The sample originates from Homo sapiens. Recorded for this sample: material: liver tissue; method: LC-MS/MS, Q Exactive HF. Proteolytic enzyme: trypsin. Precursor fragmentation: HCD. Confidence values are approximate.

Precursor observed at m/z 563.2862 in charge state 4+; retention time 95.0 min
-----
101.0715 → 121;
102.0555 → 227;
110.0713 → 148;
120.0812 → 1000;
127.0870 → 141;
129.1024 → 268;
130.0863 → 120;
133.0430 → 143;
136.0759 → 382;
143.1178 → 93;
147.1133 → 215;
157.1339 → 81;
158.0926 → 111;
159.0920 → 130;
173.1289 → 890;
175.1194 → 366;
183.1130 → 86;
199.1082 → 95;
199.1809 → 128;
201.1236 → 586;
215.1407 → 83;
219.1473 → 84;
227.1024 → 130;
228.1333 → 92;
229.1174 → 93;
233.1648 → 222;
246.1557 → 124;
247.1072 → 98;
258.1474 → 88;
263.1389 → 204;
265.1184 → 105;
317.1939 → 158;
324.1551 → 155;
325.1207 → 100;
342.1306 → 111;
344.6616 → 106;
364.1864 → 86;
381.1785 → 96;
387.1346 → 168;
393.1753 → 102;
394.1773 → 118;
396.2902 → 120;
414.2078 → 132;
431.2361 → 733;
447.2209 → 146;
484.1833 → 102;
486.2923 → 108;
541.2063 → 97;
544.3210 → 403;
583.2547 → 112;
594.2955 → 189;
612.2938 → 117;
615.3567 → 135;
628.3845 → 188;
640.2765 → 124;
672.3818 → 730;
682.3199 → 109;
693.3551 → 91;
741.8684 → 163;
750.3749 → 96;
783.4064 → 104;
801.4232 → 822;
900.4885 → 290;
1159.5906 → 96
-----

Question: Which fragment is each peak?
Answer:
| m/z | ion |
|---|---|
| 175.1194 | y1 +R |
| 246.1557 | y2 +A |
| 317.1939 | y3 +A |
| 431.2361 | y4 +N |
| 544.3210 | y5 +L |
| 615.3567 | y6 +A |
| 672.3818 | y7 +G |
| 801.4232 | y8 +E |
| 900.4885 | y9 +V |
| 1159.5906 | y11 +C[Carbamidomethyl]V |
| 693.3551 | y13 2+ +PE |
| 741.8684 | y14 2+ +P |
| 201.1236 | b2 +TV |
| 364.1864 | b3 +Y |
| 158.0926 | y1-NH3 |
| 414.2078 | y4-NH3 |
| 783.4064 | y8-H2O |
| 183.1130 | b2-H2O |
| 447.2209 | b4-H2O |
| 594.2955 | b5-H2O |
| 750.3749 | b7-H2O |
| 173.1289 | a2 |
| 199.1082 | internal PE-CO |
| 227.1024 | internal PE |
| 228.1333 | internal LN |
| 229.1174 | internal VE |
| 247.1072 | internal YT-H2O |
| 263.1389 | internal VY |
| 265.1184 | internal YT |
| 324.1551 | internal PPE |
| 381.1785 | internal GPPE |
| 387.1346 | internal PEC[Carbamidomethyl] |
| 484.1833 | internal PPEC[Carbamidomethyl] |
| 583.2547 | internal PPEC[Carbamidomethyl]V |
| 682.3199 | internal PPEC[Carbamidomethyl]VV |
| 102.0555 | immonium E |
| 120.0812 | immonium F |
| 133.0430 | immonium C(cam) |
| 136.0759 | immonium Y |

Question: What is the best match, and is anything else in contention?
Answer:
* TVYTFVGPPEC[Carbamidomethyl]VVEGALNAAR | 0.99

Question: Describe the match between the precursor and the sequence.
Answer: The calculated m/z equals 563.2860; accordingly, the error equals +0.3 ppm.